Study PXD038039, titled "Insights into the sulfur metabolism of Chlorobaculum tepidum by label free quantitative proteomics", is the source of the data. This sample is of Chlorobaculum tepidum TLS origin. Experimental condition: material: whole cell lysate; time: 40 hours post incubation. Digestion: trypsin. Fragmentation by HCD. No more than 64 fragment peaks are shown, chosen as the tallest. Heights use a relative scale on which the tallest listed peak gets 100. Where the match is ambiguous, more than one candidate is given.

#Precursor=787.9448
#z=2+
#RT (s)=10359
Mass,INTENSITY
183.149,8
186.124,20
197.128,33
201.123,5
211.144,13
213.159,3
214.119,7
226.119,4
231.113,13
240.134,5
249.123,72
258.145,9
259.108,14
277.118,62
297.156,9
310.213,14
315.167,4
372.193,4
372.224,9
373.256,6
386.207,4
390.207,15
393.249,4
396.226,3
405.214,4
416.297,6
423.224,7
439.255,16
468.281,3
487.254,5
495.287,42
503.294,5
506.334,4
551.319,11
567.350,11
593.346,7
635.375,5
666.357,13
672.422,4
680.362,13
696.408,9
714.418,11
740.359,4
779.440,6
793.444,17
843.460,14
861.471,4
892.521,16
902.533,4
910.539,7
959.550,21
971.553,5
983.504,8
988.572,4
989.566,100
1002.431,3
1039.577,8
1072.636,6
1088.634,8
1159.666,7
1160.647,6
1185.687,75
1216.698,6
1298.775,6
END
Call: EFLPVPVIEKFEK
Conf.: 99%
Mods: none
Molecular formula: C77H119N15O20
Calculated mass: 1573.8756 Da
Share of listed intensity explained: 72%
Measured neutral mass: 1573.875 Da
Peptide ends: one end was not made by the enzyme
Ions assigned: y3 at 423.224, y4 at 551.319, y5 at 680.362, y6 at 793.444, y7 at 892.521, y8 at 989.566, y8++ at 495.287, y9 at 1088.634, y10 at 1185.687, y10++ at 593.346, y11 at 1298.775, b2 at 277.118, b3 at 390.207, b4 at 487.254, y2-H2O at 258.145, y3-H2O at 405.214, y8-H2O at 971.553, y12-H2O++ at 714.418, b2-H2O at 259.108, b3-H2O at 372.193, a2 at 249.123, int LP-CO at 183.149, int PV at 197.128, int LP at 211.144, int VI at 213.159, int LPV at 310.213, int PVPV at 393.249, int PVIE at 439.255, int PVPVI at 506.334, int PVIEK at 567.350, int PVPVIE at 635.375